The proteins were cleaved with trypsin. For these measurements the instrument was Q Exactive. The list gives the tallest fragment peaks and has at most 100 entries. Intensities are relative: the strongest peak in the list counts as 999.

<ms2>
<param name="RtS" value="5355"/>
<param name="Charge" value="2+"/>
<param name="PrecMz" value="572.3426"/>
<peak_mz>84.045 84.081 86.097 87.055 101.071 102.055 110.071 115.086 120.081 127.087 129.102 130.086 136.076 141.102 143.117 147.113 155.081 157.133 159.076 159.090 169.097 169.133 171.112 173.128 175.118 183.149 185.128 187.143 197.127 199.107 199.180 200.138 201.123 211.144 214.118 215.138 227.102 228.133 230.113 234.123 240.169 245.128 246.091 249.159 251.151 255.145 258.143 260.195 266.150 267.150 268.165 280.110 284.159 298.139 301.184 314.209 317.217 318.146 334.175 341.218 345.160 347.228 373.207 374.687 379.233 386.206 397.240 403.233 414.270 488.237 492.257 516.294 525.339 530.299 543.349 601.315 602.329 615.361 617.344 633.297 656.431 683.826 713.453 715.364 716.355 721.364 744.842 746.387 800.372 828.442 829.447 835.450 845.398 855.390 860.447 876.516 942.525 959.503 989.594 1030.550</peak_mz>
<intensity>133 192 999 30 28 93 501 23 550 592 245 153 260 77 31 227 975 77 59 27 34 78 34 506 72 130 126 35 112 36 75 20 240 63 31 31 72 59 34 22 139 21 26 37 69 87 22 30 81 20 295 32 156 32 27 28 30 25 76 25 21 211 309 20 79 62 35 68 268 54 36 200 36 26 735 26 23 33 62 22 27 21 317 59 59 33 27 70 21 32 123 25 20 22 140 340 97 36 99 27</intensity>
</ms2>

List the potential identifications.
- GPLYGIPVSIK	0.99

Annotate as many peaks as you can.
imm K-NH3 at 84.081; imm L/I at 86.097; a2 at 127.087; y1-H2O at 129.102; y1-NH3 at 130.086; imm Y at 136.076; internal GI-CO at 143.117; y1 at 147.113; b2 at 155.081; internal PV-CO at 169.133; internal GI at 171.112; internal SI-CO at 173.128; internal PL-CO at 183.149; internal PV at 197.127; internal SI at 201.123; internal PL at 211.144; a3 at 240.169; y2 at 260.195; internal PVS-H2O at 266.150; b3 at 268.165; internal PVS at 284.159; internal LYG at 334.175; y3 at 347.228; internal IPVS at 397.240; y5-H2O at 525.339; y5 at 543.349; y6 at 656.431; y7 at 713.453; y8 at 876.516; y9 at 989.594

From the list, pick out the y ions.
y1, y2, y3, y5, y6, y7, y8 and y9.

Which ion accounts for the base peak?
What appears at m/z 86.097 is imm L/I, namely the immonium ion of leucine or isoleucine.